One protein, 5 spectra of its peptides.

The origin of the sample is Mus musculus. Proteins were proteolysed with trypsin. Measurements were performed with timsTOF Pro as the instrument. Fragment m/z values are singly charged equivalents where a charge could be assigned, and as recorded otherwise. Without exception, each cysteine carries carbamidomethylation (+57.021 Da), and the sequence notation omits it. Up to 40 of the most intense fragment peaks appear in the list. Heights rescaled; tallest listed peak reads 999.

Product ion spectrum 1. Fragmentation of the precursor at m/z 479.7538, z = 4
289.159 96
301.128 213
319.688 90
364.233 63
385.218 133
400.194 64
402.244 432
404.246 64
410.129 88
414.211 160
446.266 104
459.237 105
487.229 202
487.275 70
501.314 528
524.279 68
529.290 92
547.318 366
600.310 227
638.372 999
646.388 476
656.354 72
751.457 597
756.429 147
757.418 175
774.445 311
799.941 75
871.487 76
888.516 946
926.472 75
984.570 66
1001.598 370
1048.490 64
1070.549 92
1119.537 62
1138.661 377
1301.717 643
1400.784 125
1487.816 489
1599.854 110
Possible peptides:
#1 ADGGQSVYHIHLHVLGGR	confident, 99%
Ion assignments:
m/z 289.159: y3
m/z 402.244: y4
m/z 501.314: y5
m/z 638.372: y6
m/z 319.688: y6^2+
m/z 751.457: y7
m/z 888.516: y8
m/z 1001.598: y9
m/z 1138.661: y10
m/z 1301.717: y11
m/z 1400.784: y12
m/z 1487.816: y13
m/z 385.218: y4-NH3
m/z 871.487: y8-NH3
m/z 984.570: y9-NH3
m/z 301.128: int. YH
m/z 364.233: int. IHL
m/z 400.194: int. VYH
m/z 414.211: int. YHI
m/z 487.229: int. SVYH
m/z 487.275: int. HLHV

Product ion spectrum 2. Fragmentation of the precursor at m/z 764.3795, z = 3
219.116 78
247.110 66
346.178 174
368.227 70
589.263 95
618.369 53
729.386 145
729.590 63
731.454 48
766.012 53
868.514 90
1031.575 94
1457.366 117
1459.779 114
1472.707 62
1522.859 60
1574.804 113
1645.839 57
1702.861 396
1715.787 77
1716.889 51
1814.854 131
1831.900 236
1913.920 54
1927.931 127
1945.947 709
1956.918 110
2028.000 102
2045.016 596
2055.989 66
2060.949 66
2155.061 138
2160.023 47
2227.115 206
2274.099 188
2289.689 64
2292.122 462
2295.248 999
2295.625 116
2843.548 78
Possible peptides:
#1 M(ox)VVNEGADGGQSVYHIHLHVL	confident, 99%
Ion assignments:
m/z 368.227: y3
m/z 618.369: y5
m/z 731.454: y6
m/z 868.514: y7
m/z 1031.575: y8
m/z 1459.779: y13
m/z 1574.804: y14
m/z 1645.839: y15
m/z 1702.861: y16
m/z 1831.900: y17
m/z 1945.947: y18
m/z 2045.016: y19
m/z 247.110: b2
m/z 346.178: b3
m/z 589.263: b5
m/z 2060.949: b19
m/z 2160.023: b20
m/z 1927.931: y18-H2O
m/z 2028.000: y19-NH3
m/z 219.116: a2

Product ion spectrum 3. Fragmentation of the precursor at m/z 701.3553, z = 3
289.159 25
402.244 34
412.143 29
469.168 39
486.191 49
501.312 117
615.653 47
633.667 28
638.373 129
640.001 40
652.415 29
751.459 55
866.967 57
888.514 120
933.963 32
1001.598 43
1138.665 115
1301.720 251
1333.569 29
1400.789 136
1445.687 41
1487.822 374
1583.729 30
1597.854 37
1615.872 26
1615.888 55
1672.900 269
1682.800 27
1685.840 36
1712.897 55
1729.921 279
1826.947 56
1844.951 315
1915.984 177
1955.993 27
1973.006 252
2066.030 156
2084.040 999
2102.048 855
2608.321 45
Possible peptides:
#1 EGADGGQSVYHIHLHVLGGR	confident, 99%
Ion assignments:
m/z 289.159: y3
m/z 402.244: y4
m/z 501.312: y5
m/z 638.373: y6
m/z 751.459: y7
m/z 888.514: y8
m/z 1001.598: y9
m/z 1138.665: y10
m/z 1301.720: y11
m/z 1400.789: y12
m/z 1487.822: y13
m/z 1615.888: y14
m/z 1672.900: y15
m/z 1729.921: y16
m/z 1844.951: y17
m/z 615.653: y17^3+
m/z 1915.984: y18
m/z 1973.006: y19
m/z 1597.854: y14-H2O
m/z 1712.897: y16-NH3
m/z 1826.947: y17-H2O
m/z 1955.993: y19-NH3
m/z 412.143: b5-H2O
m/z 469.168: b6-H2O
m/z 1583.729: b15-H2O
m/z 1682.800: b16-H2O
m/z 2102.048: parent

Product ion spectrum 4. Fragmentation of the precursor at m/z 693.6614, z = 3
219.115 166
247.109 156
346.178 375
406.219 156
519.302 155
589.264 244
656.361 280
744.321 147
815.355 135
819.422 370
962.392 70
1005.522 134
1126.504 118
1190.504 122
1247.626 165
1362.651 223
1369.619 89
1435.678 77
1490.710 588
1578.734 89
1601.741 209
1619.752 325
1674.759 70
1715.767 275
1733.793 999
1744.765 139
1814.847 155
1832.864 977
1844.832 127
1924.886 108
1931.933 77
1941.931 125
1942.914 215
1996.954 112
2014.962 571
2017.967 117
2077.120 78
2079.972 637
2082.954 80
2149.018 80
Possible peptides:
#1 M(ox)VVNEGADGGQSVYHIHLH	confident, 99%
Ion assignments:
m/z 406.219: y3
m/z 519.302: y4
m/z 656.361: y5
m/z 819.422: y6
m/z 1005.522: y8
m/z 1247.626: y11
m/z 1362.651: y12
m/z 1490.710: y14
m/z 1619.752: y15
m/z 1733.793: y16
m/z 1832.864: y17
m/z 1931.933: y18
m/z 247.109: b2
m/z 346.178: b3
m/z 589.264: b5
m/z 1601.741: y15-H2O
m/z 1814.847: y17-H2O
m/z 219.115: a2

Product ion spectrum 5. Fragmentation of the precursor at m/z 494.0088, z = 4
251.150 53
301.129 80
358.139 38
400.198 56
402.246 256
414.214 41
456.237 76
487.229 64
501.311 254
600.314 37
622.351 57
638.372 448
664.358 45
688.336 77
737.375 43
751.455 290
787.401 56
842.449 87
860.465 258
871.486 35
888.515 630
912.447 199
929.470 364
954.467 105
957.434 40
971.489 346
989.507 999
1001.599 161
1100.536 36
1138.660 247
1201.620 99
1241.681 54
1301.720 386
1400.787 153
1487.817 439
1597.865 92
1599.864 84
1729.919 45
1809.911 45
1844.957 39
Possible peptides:
#1 GADGGQSVYHIHLHVLGGR	confident, 99%
Ion assignments:
m/z 402.246: y4
m/z 501.311: y5
m/z 638.372: y6
m/z 751.455: y7
m/z 888.515: y8
m/z 1001.599: y9
m/z 1138.660: y10
m/z 1301.720: y11
m/z 1400.787: y12
m/z 1487.817: y13
m/z 1729.919: y16
m/z 1844.957: y17
m/z 358.139: b5
m/z 871.486: y8-NH3
m/z 1597.865: y14-H2O
m/z 251.150: int. HI
m/z 301.129: int. YH
m/z 400.198: int. VYH
m/z 414.214: int. YHI
m/z 487.229: int. SVYH

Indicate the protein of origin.
Adenosine 5'-monophosphoramidase HINT1 (Hint1, P70349).

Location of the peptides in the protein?
MVVNEGADGGQSVYHIHLH (96-114), MVVNEGADGGQSVYHIHLHVL (96-116), EGADGGQSVYHIHLHVLGGR (100-119), GADGGQSVYHIHLHVLGGR (101-119), ADGGQSVYHIHLHVLGGR (102-119).

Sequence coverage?
24 of 126 residues; coverage 19%.